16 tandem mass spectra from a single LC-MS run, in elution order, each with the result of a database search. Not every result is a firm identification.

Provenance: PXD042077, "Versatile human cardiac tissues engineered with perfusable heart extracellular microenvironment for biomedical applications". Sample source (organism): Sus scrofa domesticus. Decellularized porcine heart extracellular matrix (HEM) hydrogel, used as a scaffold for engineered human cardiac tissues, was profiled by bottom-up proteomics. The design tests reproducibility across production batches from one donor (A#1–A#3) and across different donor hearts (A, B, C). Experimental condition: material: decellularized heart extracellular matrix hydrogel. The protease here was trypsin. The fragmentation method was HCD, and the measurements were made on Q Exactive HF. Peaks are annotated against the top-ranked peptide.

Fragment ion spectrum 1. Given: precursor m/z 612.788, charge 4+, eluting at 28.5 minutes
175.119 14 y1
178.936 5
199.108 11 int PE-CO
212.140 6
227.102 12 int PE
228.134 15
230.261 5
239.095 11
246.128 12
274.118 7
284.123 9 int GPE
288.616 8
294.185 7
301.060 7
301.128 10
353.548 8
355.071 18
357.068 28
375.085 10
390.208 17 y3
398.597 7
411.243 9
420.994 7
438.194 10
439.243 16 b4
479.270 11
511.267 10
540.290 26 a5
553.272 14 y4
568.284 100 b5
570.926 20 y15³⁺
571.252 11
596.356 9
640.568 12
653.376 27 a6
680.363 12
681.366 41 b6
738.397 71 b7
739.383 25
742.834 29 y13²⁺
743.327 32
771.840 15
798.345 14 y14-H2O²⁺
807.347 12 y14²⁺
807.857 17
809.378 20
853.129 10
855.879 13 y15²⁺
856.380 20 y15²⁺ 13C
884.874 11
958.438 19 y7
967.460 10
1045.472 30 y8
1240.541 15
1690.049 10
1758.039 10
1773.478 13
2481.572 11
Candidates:
1. (cam)-RPGAELGPEGSTGHSYNQYSQR, probability 70%
Precursor neutral mass: 2447.123 Da

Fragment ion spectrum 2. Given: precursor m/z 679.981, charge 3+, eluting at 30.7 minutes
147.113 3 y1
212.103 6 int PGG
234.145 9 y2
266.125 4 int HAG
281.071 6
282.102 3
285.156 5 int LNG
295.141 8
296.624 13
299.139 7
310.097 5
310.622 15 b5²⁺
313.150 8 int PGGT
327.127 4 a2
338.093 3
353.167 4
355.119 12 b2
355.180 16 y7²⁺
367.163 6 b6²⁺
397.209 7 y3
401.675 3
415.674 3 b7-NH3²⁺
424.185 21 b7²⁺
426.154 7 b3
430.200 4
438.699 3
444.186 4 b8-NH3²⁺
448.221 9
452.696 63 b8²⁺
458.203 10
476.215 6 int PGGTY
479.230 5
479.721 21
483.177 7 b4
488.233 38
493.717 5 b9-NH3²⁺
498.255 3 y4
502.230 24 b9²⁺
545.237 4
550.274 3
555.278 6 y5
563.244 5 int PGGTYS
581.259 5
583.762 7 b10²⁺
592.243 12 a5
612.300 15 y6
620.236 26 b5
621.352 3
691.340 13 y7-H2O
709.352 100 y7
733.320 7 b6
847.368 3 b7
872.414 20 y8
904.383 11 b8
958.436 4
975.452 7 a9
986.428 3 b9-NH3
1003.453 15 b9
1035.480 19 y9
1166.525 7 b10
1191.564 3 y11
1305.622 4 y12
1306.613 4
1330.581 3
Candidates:
1. (cam)-C(cam)HAGHLNGVYYPGGTYSK, probability 55%
2. C(cam)H(cam)AGHLNGVYYPGGTYSK, probability 15%
Precursor neutral mass: 2036.921 Da

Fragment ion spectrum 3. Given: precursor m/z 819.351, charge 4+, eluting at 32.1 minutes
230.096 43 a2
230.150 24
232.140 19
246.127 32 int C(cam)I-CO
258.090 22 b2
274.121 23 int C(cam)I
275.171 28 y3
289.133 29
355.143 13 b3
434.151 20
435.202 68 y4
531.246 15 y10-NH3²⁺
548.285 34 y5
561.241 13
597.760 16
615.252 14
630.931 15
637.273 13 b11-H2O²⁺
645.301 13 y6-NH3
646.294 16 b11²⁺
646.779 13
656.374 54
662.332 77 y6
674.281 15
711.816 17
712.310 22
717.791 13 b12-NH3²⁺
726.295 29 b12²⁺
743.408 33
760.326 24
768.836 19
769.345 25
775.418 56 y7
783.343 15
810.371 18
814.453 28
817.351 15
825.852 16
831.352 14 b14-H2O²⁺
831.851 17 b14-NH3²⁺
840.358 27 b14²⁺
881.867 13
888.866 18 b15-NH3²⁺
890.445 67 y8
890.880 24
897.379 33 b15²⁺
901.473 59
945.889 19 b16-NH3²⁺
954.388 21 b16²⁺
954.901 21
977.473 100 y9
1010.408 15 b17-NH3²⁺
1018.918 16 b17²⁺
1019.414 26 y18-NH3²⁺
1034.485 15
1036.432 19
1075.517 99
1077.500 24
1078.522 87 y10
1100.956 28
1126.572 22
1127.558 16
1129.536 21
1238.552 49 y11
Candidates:
1. C(cam)PPGFTQH(cam)HTAC(cam)IDNNEC(cam)TSDINLC(cam)GAK, probability 35%
2. C(cam)PPGFTQHH(cam)TAC(cam)IDNNEC(cam)TSDINLC(cam)GAK, probability 35%
Precursor neutral mass: 3273.375 Da

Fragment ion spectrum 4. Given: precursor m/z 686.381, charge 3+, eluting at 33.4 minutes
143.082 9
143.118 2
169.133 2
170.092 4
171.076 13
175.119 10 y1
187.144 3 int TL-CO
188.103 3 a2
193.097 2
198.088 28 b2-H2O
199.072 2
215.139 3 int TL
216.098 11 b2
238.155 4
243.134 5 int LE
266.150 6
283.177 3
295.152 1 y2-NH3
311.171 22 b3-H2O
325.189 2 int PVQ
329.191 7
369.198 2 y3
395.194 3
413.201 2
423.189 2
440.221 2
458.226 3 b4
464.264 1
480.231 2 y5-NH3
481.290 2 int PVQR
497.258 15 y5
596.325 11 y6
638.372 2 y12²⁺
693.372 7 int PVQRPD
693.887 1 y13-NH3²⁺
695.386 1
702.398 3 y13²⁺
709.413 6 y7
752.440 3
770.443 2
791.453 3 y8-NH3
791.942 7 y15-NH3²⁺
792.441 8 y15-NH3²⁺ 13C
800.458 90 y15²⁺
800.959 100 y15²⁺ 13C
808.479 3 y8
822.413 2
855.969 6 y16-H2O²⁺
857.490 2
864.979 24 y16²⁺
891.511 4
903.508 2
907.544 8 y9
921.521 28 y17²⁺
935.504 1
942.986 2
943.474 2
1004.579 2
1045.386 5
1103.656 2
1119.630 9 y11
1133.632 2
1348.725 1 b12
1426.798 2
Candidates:
1. (cam)-GTLEPVQRPDVVLVGAGHR, probability 70%
Precursor neutral mass: 2056.121 Da

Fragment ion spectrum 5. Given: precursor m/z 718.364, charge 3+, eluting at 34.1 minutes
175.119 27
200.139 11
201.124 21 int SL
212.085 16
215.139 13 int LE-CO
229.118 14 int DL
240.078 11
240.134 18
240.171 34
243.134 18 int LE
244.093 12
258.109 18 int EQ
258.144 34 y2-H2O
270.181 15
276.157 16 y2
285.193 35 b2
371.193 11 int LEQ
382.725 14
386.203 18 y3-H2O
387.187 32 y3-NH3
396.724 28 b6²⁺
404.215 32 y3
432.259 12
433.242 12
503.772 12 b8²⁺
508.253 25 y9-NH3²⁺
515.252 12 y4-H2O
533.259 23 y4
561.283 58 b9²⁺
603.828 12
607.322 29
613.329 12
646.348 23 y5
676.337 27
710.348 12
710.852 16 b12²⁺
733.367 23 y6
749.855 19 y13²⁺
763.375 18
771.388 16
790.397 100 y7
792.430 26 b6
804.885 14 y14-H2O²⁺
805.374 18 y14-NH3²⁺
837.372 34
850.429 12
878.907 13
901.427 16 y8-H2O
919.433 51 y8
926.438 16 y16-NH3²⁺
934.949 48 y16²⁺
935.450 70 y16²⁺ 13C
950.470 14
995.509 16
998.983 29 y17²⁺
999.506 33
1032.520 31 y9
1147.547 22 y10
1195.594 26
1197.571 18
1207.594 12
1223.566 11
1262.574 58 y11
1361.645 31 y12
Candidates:
1. (cam)-VKLEQHVDDLEGSLEQEK, probability 80%
2. VK(cam)LEQHVDDLEGSLEQEK, probability 5%
Precursor neutral mass: 2152.070 Da

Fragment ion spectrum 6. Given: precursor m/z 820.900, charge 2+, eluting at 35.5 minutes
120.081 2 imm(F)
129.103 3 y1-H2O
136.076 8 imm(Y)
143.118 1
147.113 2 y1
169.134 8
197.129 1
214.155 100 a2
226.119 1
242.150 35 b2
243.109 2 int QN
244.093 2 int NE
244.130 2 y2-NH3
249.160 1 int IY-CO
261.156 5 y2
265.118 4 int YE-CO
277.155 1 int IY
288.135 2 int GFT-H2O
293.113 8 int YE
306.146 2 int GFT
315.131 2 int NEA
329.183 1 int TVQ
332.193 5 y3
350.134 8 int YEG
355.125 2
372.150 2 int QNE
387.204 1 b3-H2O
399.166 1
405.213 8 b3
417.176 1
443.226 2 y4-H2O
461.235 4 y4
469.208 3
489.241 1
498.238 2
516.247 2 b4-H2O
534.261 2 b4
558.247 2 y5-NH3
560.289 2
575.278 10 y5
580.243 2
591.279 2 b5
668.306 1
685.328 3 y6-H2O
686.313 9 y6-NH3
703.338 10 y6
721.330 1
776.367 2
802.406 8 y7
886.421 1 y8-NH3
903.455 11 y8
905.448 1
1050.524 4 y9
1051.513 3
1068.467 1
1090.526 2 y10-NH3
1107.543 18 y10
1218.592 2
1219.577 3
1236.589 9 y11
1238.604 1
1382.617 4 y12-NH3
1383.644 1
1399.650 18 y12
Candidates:
1. (cam)-AIYEGFTVQNEANK, probability 60%
Precursor neutral mass: 1639.785 Da

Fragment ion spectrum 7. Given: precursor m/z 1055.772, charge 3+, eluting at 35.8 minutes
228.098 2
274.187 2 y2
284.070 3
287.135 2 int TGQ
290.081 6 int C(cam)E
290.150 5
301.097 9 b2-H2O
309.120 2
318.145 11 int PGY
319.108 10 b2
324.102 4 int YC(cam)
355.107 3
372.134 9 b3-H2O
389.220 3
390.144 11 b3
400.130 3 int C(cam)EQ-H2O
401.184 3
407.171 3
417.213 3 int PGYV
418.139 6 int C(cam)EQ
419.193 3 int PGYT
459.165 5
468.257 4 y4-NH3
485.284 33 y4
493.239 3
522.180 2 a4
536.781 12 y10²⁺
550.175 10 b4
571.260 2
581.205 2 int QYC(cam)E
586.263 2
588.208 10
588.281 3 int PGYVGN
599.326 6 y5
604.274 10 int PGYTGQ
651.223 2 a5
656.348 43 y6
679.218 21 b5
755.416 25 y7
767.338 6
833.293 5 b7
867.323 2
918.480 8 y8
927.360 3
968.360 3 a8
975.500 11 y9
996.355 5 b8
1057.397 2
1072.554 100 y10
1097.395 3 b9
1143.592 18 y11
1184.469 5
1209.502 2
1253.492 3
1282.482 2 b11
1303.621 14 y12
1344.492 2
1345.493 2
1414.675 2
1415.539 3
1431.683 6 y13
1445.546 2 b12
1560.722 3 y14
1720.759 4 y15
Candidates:
1. (cam)-C(cam)TAC(cam)EPGYTGQYC(cam)EQC(cam)APGYVGNPNVR, probability 75%
Precursor neutral mass: 3164.294 Da

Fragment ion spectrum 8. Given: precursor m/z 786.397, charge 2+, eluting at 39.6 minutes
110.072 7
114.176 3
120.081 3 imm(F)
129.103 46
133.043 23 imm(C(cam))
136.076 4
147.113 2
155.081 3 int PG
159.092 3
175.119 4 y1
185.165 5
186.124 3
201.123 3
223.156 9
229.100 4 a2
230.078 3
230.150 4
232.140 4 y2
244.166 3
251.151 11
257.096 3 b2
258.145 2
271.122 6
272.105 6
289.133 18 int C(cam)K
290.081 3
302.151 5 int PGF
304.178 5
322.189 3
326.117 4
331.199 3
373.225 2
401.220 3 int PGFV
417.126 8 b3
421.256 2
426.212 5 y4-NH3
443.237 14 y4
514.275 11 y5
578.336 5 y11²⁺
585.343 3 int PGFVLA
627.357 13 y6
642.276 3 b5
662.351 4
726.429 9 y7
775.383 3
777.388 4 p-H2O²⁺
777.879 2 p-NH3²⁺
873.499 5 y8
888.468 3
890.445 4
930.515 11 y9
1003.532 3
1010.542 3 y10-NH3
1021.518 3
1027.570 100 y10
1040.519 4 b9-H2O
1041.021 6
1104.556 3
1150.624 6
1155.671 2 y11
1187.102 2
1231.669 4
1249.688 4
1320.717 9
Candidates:
1. C(pyrocam)IC(cam)KPGFVLAPNGR, probability 75%
Precursor neutral mass: 1570.779 Da

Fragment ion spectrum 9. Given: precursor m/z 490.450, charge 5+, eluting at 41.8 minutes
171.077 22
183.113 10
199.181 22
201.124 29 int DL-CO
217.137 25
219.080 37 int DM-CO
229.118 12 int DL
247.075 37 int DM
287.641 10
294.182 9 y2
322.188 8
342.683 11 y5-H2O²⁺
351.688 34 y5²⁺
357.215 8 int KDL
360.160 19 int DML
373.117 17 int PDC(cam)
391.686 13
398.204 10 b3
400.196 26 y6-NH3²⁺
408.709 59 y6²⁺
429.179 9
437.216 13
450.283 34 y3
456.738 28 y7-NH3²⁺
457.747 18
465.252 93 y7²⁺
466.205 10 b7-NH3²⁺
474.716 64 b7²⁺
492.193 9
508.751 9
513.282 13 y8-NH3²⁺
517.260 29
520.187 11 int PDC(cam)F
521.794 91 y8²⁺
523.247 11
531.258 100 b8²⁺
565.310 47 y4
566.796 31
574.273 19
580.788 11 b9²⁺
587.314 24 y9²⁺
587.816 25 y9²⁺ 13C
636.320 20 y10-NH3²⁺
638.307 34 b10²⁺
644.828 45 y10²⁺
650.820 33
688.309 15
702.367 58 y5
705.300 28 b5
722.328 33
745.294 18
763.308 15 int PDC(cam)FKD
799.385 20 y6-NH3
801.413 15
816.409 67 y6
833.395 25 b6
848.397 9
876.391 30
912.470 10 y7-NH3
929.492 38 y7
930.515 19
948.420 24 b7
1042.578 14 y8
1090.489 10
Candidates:
1. (cam)-KPDC(cam)FKDLVDMLLNHDRFK, probability 70%
Precursor neutral mass: 2447.214 Da

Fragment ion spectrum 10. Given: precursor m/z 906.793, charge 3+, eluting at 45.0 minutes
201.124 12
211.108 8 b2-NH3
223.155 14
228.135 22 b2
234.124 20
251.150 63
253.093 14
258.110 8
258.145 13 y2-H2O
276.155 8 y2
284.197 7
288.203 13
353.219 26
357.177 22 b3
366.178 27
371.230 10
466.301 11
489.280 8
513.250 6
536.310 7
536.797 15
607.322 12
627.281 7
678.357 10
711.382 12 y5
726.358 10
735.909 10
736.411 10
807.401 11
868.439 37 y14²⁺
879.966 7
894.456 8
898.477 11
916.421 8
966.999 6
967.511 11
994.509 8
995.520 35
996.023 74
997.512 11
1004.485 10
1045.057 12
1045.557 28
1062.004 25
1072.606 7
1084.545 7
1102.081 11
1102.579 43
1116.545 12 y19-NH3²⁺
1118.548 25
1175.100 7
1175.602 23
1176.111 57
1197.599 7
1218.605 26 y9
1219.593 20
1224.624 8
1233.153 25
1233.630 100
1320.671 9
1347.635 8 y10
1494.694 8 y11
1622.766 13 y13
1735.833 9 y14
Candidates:
1. VQELQQTGVLGAFESSFWH(cam)IQEK, probability 40%
Precursor neutral mass: 2717.357 Da

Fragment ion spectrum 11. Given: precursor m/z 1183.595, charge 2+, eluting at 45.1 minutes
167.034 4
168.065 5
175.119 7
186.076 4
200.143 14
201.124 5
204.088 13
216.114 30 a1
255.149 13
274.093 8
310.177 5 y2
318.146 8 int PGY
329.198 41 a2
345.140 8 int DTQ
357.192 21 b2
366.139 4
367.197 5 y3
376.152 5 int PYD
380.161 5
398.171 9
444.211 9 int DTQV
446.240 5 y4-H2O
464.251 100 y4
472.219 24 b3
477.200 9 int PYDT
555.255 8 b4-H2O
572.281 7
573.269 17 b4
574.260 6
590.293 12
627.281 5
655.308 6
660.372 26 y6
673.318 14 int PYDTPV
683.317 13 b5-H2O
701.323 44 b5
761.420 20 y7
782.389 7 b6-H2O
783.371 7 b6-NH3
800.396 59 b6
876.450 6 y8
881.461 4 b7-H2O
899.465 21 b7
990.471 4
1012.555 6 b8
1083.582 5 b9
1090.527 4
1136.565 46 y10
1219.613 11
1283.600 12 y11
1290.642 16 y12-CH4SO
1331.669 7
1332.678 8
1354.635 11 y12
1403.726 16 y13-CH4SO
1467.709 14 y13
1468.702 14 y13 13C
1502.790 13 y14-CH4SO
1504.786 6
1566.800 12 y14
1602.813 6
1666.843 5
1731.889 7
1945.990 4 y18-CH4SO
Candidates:
1. (cam)-WLDTQVVLAM(ox)PYDTPVPGYK, probability 75%
Precursor neutral mass: 2365.175 Da

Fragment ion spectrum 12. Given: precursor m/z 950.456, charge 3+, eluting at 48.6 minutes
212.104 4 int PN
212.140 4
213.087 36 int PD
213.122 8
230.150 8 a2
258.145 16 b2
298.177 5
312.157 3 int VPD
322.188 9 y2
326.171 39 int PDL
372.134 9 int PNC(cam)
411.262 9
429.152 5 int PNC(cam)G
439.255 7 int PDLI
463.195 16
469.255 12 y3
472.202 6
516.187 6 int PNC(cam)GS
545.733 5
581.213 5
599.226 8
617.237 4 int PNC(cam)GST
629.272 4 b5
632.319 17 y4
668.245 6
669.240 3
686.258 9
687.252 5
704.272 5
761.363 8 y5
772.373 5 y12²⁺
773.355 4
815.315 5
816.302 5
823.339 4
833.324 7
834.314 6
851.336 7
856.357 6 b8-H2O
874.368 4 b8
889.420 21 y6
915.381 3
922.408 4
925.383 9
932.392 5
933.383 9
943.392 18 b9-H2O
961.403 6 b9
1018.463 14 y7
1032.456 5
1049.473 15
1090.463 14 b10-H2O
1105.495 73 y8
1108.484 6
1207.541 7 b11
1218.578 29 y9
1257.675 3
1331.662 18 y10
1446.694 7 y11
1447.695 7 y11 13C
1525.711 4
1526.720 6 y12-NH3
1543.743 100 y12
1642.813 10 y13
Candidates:
1. (cam)-VTPNC(cam)GSTSFVVPDLISEQEYFFR, probability 70%
Precursor neutral mass: 2848.346 Da

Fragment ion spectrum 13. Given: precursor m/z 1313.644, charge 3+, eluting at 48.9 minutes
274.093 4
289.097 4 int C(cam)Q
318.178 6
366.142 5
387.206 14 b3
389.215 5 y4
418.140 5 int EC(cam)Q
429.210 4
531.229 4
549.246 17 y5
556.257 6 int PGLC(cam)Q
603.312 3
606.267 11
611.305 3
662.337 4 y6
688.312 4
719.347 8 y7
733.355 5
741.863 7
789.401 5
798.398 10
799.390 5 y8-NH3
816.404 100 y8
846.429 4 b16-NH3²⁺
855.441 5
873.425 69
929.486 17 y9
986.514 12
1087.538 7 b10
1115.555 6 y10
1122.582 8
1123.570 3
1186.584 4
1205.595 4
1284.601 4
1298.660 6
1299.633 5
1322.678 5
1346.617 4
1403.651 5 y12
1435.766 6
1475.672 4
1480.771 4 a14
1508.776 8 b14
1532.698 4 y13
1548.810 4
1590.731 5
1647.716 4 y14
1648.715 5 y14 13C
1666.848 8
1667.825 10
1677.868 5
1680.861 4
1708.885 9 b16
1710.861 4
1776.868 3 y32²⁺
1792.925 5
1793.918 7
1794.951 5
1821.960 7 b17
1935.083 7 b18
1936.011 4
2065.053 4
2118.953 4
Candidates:
1. ILC(cam)PGGEGFRPNPITVILEDIDEC(cam)QE(cam)LPGLC(cam)QGGK, probability 25%
2. ILC(cam)PGGEGFRPNPITVILEDIDE(cam)C(cam)QELPGLC(cam)QGGK, probability 10%
3. ILC(cam)PGGEGFRPNPITVILEDID(cam)EC(cam)QELPGLC(cam)QGGK, probability 5%
Precursor neutral mass: 3937.910 Da

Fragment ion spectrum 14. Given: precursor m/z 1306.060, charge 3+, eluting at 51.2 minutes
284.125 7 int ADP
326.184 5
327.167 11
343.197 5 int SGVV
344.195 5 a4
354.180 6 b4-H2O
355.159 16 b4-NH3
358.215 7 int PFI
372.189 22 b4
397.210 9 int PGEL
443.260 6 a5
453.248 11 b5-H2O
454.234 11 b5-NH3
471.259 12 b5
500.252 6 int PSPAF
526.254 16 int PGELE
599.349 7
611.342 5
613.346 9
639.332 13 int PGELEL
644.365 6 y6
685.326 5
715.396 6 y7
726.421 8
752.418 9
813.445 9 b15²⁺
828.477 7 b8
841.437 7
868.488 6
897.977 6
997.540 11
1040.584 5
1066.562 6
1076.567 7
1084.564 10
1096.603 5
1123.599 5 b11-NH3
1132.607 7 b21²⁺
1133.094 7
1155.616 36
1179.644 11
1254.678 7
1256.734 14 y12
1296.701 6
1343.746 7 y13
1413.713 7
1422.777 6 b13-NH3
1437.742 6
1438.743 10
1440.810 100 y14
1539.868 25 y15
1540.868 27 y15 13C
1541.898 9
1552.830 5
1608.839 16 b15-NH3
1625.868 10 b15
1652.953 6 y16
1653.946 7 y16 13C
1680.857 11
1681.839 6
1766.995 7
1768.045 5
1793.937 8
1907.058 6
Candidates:
1. QSGVVPFILQAK(cam)NADPGELELIVPSPAFILAAESLPK, probability 30%
Precursor neutral mass: 3915.158 Da

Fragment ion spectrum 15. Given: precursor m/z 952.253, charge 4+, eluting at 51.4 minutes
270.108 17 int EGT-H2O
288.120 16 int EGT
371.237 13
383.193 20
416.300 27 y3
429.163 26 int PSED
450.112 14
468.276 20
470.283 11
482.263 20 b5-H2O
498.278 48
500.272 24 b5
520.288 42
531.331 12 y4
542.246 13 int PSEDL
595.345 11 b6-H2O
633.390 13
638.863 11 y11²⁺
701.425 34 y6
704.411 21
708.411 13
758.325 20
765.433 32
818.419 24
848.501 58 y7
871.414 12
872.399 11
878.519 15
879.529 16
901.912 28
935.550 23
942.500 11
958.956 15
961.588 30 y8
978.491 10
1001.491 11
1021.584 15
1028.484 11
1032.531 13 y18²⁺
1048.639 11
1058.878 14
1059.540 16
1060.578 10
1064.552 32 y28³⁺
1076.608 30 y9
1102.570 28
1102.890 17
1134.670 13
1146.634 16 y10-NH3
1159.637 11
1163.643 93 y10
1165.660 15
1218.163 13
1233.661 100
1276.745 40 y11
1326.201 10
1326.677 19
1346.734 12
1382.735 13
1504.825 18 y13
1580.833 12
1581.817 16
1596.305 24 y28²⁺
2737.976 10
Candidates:
1. VLEGTLPSEDLTDLKELTEESDLLSDIFGLDLKR at M+2, probability 90%
Modified residues: none | Share of listed intensity explained: 41% | Precursor neutral mass: 3804.983 Da (M+2 peak)

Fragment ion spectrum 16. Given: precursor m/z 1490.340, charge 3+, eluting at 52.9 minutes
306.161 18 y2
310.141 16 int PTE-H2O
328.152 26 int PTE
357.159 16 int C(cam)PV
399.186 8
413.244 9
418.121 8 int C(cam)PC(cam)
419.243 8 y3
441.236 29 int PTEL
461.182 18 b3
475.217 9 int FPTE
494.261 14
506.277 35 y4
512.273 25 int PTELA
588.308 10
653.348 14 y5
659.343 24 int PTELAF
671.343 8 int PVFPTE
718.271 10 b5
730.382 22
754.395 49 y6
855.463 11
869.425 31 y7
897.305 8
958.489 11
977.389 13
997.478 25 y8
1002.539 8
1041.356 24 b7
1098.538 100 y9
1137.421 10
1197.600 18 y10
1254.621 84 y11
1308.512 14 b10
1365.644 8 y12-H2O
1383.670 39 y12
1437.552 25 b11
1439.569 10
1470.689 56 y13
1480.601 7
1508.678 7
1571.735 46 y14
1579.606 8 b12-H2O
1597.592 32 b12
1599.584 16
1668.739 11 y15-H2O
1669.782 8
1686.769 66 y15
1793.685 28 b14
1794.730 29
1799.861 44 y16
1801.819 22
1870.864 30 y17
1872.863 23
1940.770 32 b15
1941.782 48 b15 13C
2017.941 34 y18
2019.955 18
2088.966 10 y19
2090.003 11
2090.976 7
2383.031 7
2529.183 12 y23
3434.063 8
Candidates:
1. (cam)-DKC(cam)PC(cam)C(cam)YGPLEC(cam)PVFPTELAFALDTSEGVTQDTFSLMR, probability 45%
2. DK(cam)C(cam)PC(cam)C(cam)YGPLEC(cam)PVFPTELAFALDTSEGVTQDTFSLMR, probability 20%
3. D(cam)KC(cam)PC(cam)C(cam)YGPLEC(cam)PVFPTELAFALDTSEGVTQDTFSLMR, probability 10%
Precursor neutral mass: 4467.998 Da